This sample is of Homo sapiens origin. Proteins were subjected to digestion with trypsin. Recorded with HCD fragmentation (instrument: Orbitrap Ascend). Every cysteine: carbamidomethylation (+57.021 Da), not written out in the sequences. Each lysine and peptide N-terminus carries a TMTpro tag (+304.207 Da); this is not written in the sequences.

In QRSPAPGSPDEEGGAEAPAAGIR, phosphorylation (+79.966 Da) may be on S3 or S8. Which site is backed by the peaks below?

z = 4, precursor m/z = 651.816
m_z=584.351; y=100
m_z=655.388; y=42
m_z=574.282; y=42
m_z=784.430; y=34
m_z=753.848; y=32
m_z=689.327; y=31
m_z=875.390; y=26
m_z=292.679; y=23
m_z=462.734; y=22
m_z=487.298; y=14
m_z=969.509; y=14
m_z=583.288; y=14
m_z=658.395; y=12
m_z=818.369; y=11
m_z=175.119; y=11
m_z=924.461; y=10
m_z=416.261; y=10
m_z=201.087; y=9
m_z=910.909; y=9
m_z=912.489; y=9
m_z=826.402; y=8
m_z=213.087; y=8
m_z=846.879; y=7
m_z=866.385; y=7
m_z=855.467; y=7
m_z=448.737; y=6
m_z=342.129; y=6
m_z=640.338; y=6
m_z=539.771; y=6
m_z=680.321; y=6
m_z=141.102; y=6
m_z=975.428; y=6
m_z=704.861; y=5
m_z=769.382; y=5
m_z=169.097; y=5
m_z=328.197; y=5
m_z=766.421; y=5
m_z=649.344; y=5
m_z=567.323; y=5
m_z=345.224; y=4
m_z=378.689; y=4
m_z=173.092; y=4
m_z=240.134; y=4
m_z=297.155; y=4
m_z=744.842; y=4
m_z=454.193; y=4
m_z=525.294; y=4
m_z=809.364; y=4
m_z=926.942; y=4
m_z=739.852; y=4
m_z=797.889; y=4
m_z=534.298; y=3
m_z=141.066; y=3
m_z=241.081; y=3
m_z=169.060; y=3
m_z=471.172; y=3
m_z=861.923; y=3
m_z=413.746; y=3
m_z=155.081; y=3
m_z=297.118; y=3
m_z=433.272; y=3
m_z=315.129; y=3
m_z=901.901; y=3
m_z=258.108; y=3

With the modification at S3, the peptide reads QRS(+79.97)PAPGSPDEEGGAEAPAAGIR. What is seen for b5^2+ at 462.734, b7^2+ at 539.771 and b5 at 924.461 fits S3 and does not fit S8.

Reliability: 99%
Fragment matches: 141.102 = internal-PA-CO, 155.081 = internal-PG, 169.097 = internal-PA, 173.092 = internal-AE-CO, 175.119 = y1, 201.087 = internal-AE, 213.087 = internal-PD, 240.134 = internal-APA, 258.108 = internal-GAE, 292.679 = y6^2+, 297.155 = internal-PAAG, 315.129 = internal-EGGA, 328.197 = y7^2+, 342.129 = internal-PDE, 345.224 = y3, 378.689 = b3^2+, 413.746 = b5-H3PO4^2+, 416.261 = y4, 433.272 = b1, 454.193 = internal-PGSPD, 462.734 = b5^2+, 471.172 = internal-PDEE, 487.298 = y5, 534.298 = b8-H3PO4^2+, 539.771 = b7^2+, 567.323 = y6-NH3, 574.282 = b8-H2O^2+, 583.288 = b8^2+, 584.351 = y6, 640.338 = b10-H3PO4^2+, 655.388 = y7, 658.395 = b3-H3PO4, 680.321 = b10-H2O^2+, 689.327 = b10^2+, 704.861 = b11-H3PO4^2+, 744.842 = b11-H2O^2+, 753.848 = b11^2+, 766.421 = y8-H2O, 769.382 = b12-H3PO4^2+, 784.430 = y8, 797.889 = b13-H3PO4^2+, 809.364 = b12-H2O^2+, 818.369 = b12^2+, 826.402 = b14-H3PO4^2+, 846.879 = b13^2+, 855.467 = y9, 861.923 = b15-H3PO4^2+, 866.385 = b14-H2O^2+, 875.390 = b14^2+, 901.901 = b15-H2O^2+, 910.909 = b15^2+, 912.489 = y10, 924.461 = b5, 969.509 = y11, 975.428 = b16^2+